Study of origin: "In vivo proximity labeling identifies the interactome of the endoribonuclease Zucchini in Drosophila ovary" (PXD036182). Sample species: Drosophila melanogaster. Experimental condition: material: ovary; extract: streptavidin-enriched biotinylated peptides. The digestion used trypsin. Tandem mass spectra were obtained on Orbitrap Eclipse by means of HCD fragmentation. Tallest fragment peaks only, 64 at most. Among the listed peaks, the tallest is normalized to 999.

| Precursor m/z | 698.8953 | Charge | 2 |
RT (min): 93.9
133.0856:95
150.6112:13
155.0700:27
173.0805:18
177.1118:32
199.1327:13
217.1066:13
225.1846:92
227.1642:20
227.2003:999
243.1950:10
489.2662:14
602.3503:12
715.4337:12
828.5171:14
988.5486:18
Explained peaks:
489.2662	y5
602.3503	y6 +L
715.4337	y7 +L
828.5171	y8 +L
988.5486	y9 +C(cam)
Match: (pyro)-QAILC(cam)LLLGGVEK (90%)
Modified residues: cyclisation to pyroglutamate on the N-terminus and carbamidomethylation on C5; Monoisotopic mass: 1395.7796 Da; Precursor error: -2.5 ppm; Share of listed intensity explained: 5%; Bonds covered: 5 of 12; Protein: DNA replication licensing factor Mcm3 (Mcm3, Q9XYU1)